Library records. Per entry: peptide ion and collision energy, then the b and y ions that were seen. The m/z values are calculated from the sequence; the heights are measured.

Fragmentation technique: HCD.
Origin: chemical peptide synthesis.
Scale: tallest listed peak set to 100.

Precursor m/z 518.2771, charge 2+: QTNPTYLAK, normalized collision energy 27
147.1128	18	y1
218.1499	21	y2
230.1135	21	b2
331.2340	18	y3
344.1565	5	b3
346.7025	41	y6++
403.7240	10	y7++
494.2973	15	y4
595.3450	15	y5
692.3978	100	y6
806.4407	46	y7
889.4414	3	b8
907.4883	10	y8

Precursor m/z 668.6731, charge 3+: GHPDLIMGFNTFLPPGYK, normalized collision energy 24
147.1128	2	y1
195.0876	30	b2
281.1552	5	y5++
337.6972	3	y6++
367.1976	2	y3
411.2024	5	b8++
411.2314	2	y7++
461.7553	2	y8++
464.2504	8	y4
484.7366	5	b9++
518.7767	2	y9++
520.2514	6	b5
541.7581	5	b10++
561.3031	100	y5
592.2819	25	b11++
633.3355	19	b6
665.8161	5	b12++
674.3872	49	y6
722.3581	2	b13++
764.3760	11	b7
821.3975	16	b8
821.4556	28	y7
905.4658	2	y16++
922.5033	17	y8
968.4658	17	b9
1036.5463	10	y9
1082.5088	9	b10
1183.5564	6	b11
1240.6361	2	y11
1330.6249	3	b12

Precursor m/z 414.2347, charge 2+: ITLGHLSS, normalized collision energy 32
106.0499	9	y1
193.0819	13	y2
215.1390	53	b2
306.1660	2	y3
307.1689	4	y6++
318.1974	2	b6++
357.6927	3	y7++
443.2249	46	y4
500.2463	58	y5
522.3035	100	b5
613.3304	59	y6
635.3875	3	b6
714.3781	82	y7

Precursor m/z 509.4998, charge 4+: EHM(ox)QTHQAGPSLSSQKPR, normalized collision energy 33
175.1190	11	y1
267.1088	27	b2
272.1717	50	y2
308.1823	21	y5++
333.8576	2	y9+++
346.1470	2	b9+++
351.6983	29	y6++
352.8647	2	y10+++
390.6583	2	b6++
400.2667	37	y3
408.2403	8	y7++
451.7563	2	y8++
454.6876	5	b7++
490.2061	5	b8++
498.5988	5	y14+++
500.2827	23	y9++
518.7169	19	b9++
528.3253	35	y4
528.7935	26	y10++
564.3120	22	y11++
590.2968	13	y16+++
610.7593	21	b11++
615.3573	70	y5
628.3413	11	y12++
643.2504	2	b5
702.3893	100	y6
747.3946	2	y14++
780.3093	2	b6
815.4734	14	y7
902.5054	14	y8
999.5582	5	y9
1056.5796	5	y10

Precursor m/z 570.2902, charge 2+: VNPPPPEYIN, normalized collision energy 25
133.0608	59	y1
214.1186	31	b2
246.1448	22	y2
311.1714	4	b3
408.2242	11	b4
409.2082	5	y3
505.2769	8	b5
635.3035	7	y5
731.3723	33	b7
732.3563	21	y6
829.4091	7	y7
894.4356	100	b8
926.4618	28	y8
1007.5197	19	b9

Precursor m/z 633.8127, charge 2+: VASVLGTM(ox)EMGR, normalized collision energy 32
171.1128	36	b2
175.1190	8	y1
232.1404	7	y2
258.1448	44	b3
357.2133	9	b4
363.1809	7	y3
370.6569	3	y6++
399.1677	1	y7++
455.7097	15	y8++
470.2973	3	b5
492.2235	8	y4
505.2439	2	y9++
639.2589	9	y5
740.3066	13	y6
797.3281	100	y7
910.4121	60	y8
1009.4805	8	y9
1096.5126	19	y10
1167.5497	5	y11

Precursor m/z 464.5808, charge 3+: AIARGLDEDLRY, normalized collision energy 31
182.0812	5	y1
185.1284	12	b2
338.1823	5	y2
451.2664	49	y3
469.2881	2	b5
566.2933	11	y4
568.7884	3	y9++
582.3722	2	b6
604.3069	100	y10++
660.8489	14	y11++
695.3359	6	y5
697.3992	5	b7
810.3629	4	y6
980.4683	2	y8

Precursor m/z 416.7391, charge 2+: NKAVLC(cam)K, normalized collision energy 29
147.1128	18	y1
243.1452	14	b2
307.1435	54	y2
314.1823	15	b3
359.7177	19	y6++
413.2507	6	b4
420.2275	37	y3
519.2960	38	y4
526.3348	6	b5
590.3331	100	y5
686.3654	1	b6

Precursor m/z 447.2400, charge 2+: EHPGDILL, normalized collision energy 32
132.1019	72	y1
245.1860	17	y2
267.1088	53	b2
268.6086	2	b5++
364.1616	3	b3
421.1830	1	b4
536.2100	62	b5
649.2940	100	b6
762.3781	19	b7

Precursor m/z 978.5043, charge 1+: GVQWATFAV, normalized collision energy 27
157.0972	7	b2
285.1557	100	b3
471.2350	47	b4
508.2766	8	y5
542.2722	97	b5
643.3198	77	b6
694.3559	22	y6
790.3882	73	b7
822.4145	10	y7
861.4254	63	b8